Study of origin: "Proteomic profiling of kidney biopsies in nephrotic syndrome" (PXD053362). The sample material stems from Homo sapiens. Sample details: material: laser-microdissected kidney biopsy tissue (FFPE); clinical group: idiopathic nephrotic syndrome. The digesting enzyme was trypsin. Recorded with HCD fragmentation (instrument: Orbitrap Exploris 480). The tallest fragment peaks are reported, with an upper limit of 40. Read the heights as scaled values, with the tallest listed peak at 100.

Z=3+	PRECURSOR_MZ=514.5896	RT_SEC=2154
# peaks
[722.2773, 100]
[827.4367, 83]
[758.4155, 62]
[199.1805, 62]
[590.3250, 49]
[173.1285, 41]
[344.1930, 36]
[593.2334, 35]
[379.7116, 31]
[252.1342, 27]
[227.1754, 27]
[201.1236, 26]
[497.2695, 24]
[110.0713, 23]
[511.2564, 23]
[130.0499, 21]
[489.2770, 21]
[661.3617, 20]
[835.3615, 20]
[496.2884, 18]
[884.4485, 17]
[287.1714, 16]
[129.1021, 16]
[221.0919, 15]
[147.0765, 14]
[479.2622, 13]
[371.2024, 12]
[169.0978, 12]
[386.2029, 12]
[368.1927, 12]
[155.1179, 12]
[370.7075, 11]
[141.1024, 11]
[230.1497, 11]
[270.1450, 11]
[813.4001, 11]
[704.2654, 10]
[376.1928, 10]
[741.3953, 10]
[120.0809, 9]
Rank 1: RLLEGEDAHLSSSQ (confidence 0.75); something else (confidence 0.25)
Precursor neutral mass: 1540.747 Da
Marked peaks: 110.0713 H immonium, 130.0499 y1-NH3, 147.0765 y1, 511.2564 b9²⁺, 813.4001 b7, 884.4485 b8